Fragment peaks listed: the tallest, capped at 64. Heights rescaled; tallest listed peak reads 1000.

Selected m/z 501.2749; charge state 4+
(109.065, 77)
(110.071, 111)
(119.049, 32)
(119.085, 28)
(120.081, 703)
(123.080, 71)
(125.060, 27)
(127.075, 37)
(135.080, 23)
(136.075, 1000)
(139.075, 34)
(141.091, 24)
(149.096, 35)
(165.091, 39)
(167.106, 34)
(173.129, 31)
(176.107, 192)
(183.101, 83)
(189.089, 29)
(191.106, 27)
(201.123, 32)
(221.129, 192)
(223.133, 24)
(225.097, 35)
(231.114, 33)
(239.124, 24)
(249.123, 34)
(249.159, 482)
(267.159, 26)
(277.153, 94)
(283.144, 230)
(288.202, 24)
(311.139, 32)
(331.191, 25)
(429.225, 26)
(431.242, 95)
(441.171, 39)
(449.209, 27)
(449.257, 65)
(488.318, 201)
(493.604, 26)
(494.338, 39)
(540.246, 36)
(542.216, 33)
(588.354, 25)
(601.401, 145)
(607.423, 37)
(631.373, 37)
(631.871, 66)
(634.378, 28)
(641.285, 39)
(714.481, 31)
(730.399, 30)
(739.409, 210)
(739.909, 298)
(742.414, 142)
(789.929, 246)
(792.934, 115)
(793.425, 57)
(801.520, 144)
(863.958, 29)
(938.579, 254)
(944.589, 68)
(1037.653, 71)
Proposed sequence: LYFTSESHVHSLLSILR (0.99)
Mods: none | Chemical formula: C92H144N24O26 | Share of listed intensity explained: 72% | Bond coverage: 11 of 16 | Organism: Homo sapiens | Neutral mass: 2001.070 Da | Order taken from the database: L1-Y2, S5-E6, S7-H8, S14-I15, L16-R17
What each peak is: {"288.202": "y2", "488.318": "y4", "601.401": "y5", "714.481": "y6", "801.520": "y7", "938.579": "y8", "1037.653": "y9", "631.373": "y11++", "739.409": "y13++", "789.929": "y14++", "277.153": "b2", "730.399": "y13-H2O++", "249.159": "a2", "173.129": "int SL-CO", "201.123": "int SL", "221.129": "int FT-CO", "225.097": "int SH", "231.114": "int FT-H2O", "249.123": "int FT", "283.144": "int YF-CO", "311.139": "int YF", "441.171": "int SESH", "110.071": "immonium H", "120.081": "immonium F", "136.075": "immonium Y", "739.909": "y13++ M+1"}

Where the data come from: Organism of origin: Homo sapiens. Conditions of this sample: extract: diGly (K-epsilon-GG) ubiquitin remnant enrichment; method: triplex SILAC (light/medium/heavy), basic reversed-phase fractionation, Q Exactive; silac mix: light lenalidomide 1 uM, medium lenalidomide 0.1 uM, heavy DMSO; fraction: 4. For digestion, trypsin was used. The experiment used HCD for fragmentation.